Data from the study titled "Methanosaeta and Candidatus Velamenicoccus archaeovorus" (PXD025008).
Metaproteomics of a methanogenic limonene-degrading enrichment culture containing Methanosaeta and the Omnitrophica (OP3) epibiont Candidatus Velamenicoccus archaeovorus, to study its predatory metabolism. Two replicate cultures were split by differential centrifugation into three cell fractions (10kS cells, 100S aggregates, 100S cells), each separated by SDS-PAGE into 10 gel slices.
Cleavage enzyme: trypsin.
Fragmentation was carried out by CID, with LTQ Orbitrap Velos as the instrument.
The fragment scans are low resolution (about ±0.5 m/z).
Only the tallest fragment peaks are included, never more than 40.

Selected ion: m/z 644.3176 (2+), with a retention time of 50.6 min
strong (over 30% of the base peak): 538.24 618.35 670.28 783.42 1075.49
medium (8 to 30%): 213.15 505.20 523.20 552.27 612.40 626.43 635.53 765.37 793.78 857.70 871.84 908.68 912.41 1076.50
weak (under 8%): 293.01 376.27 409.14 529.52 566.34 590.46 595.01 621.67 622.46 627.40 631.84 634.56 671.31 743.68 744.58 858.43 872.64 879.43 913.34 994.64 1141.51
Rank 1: VIYEIFNDM(+15.99)K (prob. 99%)
Elemental formula: C59H90N12O18S
Calculated mass: 1286.6217 Da
Share of listed intensity explained: 73%
Backbone bonds with an ion: 9 of 9
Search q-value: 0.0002
Residues whose order the peaks leave open: none
Matched peaks: 213.15 -> b2 | 376.27 -> b3 | 409.14 -> y3 | 505.20 -> b4 or y4-H2O | 523.20 -> y4 | 538.24 -> y8^2 | 595.01 -> y9^2 | 618.35 -> b5 | 635.53 -> prec-H2O^2 | 670.28 -> y5 | 671.31 -> y5 isotope | 765.37 -> b6 | 783.42 -> y6 | 879.43 -> b7 | 912.41 -> y7 | 913.34 -> y7 isotope | 994.64 -> b8 | 1075.49 -> y8 | 1076.50 -> y8 isotope | 1141.51 -> b9